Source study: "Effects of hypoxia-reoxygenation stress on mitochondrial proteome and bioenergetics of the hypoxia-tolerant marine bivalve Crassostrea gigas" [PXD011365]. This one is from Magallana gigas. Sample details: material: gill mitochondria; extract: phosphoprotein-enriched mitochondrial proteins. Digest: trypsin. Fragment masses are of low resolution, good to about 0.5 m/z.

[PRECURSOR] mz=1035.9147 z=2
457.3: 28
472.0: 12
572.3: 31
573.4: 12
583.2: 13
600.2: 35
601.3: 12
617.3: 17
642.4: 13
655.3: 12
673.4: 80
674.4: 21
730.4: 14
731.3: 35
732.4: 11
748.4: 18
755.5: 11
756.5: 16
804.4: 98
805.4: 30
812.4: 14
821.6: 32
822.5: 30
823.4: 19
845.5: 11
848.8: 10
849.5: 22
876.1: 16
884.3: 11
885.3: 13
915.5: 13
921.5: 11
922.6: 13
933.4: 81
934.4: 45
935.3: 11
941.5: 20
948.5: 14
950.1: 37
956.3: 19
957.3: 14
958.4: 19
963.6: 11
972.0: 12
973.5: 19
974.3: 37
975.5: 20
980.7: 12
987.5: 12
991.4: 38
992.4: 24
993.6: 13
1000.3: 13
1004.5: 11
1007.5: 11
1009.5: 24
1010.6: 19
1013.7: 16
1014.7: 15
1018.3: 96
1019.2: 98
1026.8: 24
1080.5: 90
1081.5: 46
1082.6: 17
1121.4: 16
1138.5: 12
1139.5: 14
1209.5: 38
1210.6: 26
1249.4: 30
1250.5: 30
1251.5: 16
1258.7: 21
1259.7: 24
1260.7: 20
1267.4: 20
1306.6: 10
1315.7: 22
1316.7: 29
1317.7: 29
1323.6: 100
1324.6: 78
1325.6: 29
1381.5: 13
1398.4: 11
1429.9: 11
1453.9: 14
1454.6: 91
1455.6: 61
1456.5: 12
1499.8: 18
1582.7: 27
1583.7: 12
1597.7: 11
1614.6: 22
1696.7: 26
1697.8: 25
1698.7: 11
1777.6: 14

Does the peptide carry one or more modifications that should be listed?
None.

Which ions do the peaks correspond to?
m/z 457.3: y3 +YFK
m/z 572.3: y4 +D
m/z 673.4: y5 +T
m/z 804.4: y6 +M
m/z 933.4: y7 +E
m/z 1080.5: y8 +F
m/z 1209.5: y9 +E
m/z 1323.6: y10 +N
m/z 1454.6: y11 +M
m/z 1582.7: y12 +Q
m/z 1696.7: y13 +N
m/z 950.1: y15^2 +MA
m/z 1007.5: y16^2 +D
m/z 617.3: b6
m/z 748.4: b7 +M
m/z 991.4: b9 +NE
m/z 1138.5: b10 +F
m/z 1614.6: b14
m/z 1777.6: b15 +Y
m/z 655.3: y5-H2O
m/z 1306.6: y10-NH3
m/z 600.2: b6-NH3
m/z 730.4: b7-H2O
m/z 731.3: b7-NH3
m/z 973.5: b9-H2O
m/z 974.3: b9-NH3
m/z 1121.4: b10-NH3
m/z 1249.4: b11-H2O
m/z 1250.5: b11-NH3
m/z 1026.8: precursor-H2O^2
m/z 573.4: y4+i
m/z 601.3: b6-NH3+i
m/z 674.4: y5+i
m/z 732.4: b7-NH3+i
m/z 805.4: y6+i
m/z 934.4: y7+i
m/z 975.5: b9-NH3+i
m/z 992.4: b9+i
m/z 1081.5: y8+i
m/z 1210.6: y9+i
m/z 1251.5: b11-NH3+i
m/z 1324.6: y10+i
m/z 1455.6: y11+i
m/z 1583.7: y12+i
m/z 1697.8: y13+i

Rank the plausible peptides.
GDMANQMNEFEMTDYFK
Est. probability: 99%
Lower-ranked matches: -